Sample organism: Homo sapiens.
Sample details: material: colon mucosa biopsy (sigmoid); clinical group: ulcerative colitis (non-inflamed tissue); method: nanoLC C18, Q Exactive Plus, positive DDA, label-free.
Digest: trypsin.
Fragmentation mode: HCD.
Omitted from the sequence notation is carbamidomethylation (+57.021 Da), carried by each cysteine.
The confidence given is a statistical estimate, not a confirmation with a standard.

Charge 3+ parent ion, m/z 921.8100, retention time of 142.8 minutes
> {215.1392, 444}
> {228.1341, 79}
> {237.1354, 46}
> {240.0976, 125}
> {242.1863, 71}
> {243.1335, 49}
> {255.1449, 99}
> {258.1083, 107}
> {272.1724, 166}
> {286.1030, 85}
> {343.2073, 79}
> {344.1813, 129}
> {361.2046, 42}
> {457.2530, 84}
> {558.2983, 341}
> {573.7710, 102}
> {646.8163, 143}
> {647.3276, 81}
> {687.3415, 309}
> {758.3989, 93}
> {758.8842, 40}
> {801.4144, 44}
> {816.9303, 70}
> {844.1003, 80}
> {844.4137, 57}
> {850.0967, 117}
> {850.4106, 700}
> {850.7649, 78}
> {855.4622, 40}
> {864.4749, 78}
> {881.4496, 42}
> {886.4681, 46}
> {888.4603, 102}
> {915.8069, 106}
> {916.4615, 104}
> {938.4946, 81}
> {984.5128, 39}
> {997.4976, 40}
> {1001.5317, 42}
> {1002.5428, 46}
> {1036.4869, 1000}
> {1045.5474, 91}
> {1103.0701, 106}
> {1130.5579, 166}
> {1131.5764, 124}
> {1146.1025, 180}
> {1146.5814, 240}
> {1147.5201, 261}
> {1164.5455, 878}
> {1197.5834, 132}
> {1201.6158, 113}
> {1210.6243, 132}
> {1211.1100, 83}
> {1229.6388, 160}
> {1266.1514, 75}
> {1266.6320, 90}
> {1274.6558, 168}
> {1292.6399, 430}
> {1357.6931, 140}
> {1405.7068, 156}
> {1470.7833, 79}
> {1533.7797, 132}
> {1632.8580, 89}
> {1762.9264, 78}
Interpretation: TLEQSNSKLEVQIKQWYETNAPR with an M+1 precursor - very likely
Monoisotopic mass: 2761.4035 Da
Intensity explained: 82%
Source protein: Keratin, type I cytoskeletal 20 (KRT20, P35900)
Protein's organism: Homo sapiens
Annotation: 1036.4869 y8; 1164.5455 y9; 850.4106 y7; 215.1392 b2; 1292.6399 y10; 558.2983 y5; 687.3415 y6; 1147.5201 y9-NH3; 1146.1025 y19^2+; 1274.6558 y21^2+; 272.1724 y2; 1130.5579 b10; 1229.6388 b11; 1405.7068 y11; 646.8163 y10^2+; 1357.6931 b12; 1210.6243 b20^2+; 1533.7797 y12; 344.1813 b3; 240.0976 int. EQ-H2O; 850.0967 y21^3+; 1201.6158 b20-H2O^2+; 258.1083 int. EQ; 1103.0701 b18^2+; 915.8069 precursor-NH3^3+; 573.7710 y9-H2O^2+; 255.1449 y2-NH3; 758.3989 y12-H2O^2+; 1045.5474 y17^2+; 1632.8580 y13; 457.2530 y4; 228.1341 int. VQ; 343.2073 y3; 1470.7833 b13; 1266.1514 y21-NH3^2+; 242.1863 int. KL; 816.9303 y13^2+; 243.1335 int. LE; 1002.5428 b9 M+1; 1001.5317 b9; 881.4496 y14^2+; 855.4622 b15-NH3^2+; 758.8842 y12-NH3^2+; 984.5128 b9-NH3